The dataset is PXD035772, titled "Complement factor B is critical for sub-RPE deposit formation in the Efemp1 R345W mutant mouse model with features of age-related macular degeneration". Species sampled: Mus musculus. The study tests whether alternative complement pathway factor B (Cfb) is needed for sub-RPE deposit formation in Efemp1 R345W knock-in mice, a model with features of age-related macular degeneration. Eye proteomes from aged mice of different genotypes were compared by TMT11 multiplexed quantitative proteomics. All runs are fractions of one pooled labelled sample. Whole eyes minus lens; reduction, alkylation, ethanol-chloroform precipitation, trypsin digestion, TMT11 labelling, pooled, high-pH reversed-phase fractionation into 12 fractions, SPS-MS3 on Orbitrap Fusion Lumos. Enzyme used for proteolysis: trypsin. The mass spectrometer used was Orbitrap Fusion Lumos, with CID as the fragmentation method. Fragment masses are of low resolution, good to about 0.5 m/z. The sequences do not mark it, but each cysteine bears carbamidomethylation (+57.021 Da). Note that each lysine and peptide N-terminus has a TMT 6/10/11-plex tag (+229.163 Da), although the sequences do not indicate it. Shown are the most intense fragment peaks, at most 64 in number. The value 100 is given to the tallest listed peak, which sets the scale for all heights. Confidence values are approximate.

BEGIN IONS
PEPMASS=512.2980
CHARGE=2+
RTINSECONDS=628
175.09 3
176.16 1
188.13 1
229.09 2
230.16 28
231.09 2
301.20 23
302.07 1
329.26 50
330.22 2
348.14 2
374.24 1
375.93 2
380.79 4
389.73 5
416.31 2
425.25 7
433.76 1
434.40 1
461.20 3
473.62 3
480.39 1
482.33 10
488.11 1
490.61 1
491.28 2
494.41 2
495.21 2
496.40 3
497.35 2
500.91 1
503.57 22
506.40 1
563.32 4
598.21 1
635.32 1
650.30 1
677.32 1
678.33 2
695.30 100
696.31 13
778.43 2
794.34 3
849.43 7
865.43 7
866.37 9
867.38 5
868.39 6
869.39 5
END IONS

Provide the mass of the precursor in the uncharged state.
1022.581 Da, which is the difference m/z − 1.00728 multiplied by 2.

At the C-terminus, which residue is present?
The residue is arginine (R).

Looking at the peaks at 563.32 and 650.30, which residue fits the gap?
For a gap of 86.98, the match is serine (S), with residue mass 87.03.

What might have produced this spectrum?
VPHSQAR 99%

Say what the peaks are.
mz,ion
175.09,y1
229.09,y2-NH3
301.20,a1
329.26,b1
389.73,b5 2+
425.25,b6 2+
461.20,y4
503.57,parent-H2O 2+
563.32,b3
650.30,b4
695.30,y6
696.31,y6 isotope
778.43,b5
849.43,b6

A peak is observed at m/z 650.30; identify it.
That's b4 at m/z 650.30, in other words the first 4 residues (VPHS), charge 1+.

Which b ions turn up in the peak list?
b1, b3, b4, b5 and b6.

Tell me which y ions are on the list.
y1, y4 and y6.